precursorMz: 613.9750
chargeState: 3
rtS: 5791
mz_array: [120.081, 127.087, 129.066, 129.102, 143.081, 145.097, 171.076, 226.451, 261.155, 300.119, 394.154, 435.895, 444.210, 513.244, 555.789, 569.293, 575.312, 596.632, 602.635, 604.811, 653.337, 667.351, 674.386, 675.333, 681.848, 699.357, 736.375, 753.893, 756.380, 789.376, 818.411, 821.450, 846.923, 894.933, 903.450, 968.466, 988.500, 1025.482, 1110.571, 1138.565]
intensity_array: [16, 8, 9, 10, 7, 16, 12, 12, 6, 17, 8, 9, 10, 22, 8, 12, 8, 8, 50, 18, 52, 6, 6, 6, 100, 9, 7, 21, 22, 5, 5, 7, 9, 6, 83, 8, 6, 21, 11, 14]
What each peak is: {"y2 +NK": 261.155, "y5 +AKD": 575.312, "y6 +V": 674.386, "y7 +F": 821.450, "b3 +C(+39.99)LH": 394.154, "b6 +PLA": 675.333, "b7 +N": 789.376, "y1-H2O": 129.102, "imm. F": 120.081}
Suggested sequence: C(+39.99)LHPLANETFVAKDNK
Confidence: 40%
Observed mass: 1838.903 Da

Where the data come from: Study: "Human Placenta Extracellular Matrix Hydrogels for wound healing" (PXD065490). The biological material was derived from Homo sapiens. Sample details: material: decellularized placental extracellular matrix. The proteins were cleaved with trypsin. The mass spectrometer was Orbitrap Exploris 480.